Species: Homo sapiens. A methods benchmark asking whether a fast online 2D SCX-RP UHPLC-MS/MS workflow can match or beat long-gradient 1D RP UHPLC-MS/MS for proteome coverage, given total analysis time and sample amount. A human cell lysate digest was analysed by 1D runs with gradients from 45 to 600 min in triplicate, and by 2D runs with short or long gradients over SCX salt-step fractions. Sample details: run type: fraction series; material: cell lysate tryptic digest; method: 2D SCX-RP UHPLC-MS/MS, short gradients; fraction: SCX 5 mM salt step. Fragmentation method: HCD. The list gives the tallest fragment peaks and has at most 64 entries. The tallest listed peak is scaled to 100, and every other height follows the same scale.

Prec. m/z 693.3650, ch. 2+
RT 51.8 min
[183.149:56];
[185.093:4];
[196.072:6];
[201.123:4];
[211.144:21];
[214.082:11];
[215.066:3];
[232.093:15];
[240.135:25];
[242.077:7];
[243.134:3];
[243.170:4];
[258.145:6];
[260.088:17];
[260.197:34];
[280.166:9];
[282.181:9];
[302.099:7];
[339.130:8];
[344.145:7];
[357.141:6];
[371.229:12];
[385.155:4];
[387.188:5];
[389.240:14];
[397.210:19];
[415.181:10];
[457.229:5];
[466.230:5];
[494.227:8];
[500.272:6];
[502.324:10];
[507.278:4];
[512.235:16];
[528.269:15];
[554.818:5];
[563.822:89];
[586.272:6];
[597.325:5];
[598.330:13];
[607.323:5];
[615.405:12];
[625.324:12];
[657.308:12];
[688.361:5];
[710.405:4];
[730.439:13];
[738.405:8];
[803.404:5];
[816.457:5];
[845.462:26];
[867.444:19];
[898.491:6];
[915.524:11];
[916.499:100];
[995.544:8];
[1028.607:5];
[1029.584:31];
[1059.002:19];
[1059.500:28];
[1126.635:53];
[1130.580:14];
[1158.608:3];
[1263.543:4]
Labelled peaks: 183.15 -> internal PI-CO, 185.09 -> internal SP, 211.14 -> internal PI, 232.09 -> a3, 240.14 -> internal EK-H2O, 242.08 -> b3-H2O, 243.13 -> internal LE, 243.17 -> y2-NH3, 258.15 -> internal EK, 260.09 -> b3, 260.20 -> y2, 282.18 -> internal PIA, 302.10 -> internal ADD, 339.13 -> b4-H2O, 344.15 -> internal DDL, 357.14 -> b4, 371.23 -> y3-H2O, 389.24 -> y3, 397.21 -> internal PIAD, 415.18 -> internal IADD, 457.23 -> internal DDLL, 502.32 -> y4, 512.24 -> internal PIADD, 554.82 -> y10-H2O 2+, 563.82 -> y10 2+, 598.33 -> y11-H2O 2+, 615.41 -> y5, 625.32 -> internal PIADDL, 730.44 -> y6, 845.46 -> y7, 898.49 -> y8-H2O, 916.50 -> y8, 1029.58 -> y9, 1126.64 -> y10
Peptide: DGSPIADDLLEKL
Chance of being right: 0.99
Precursor mass error: +5.0 ppm; Matched intensity: 73%; Protein match: Neurolysin, mitochondrial (NLN, Q9BYT8); Protein positions: 551-563; Protein's organism: Homo sapiens; Residues whose order the peaks leave open: D1-S3, K12-L13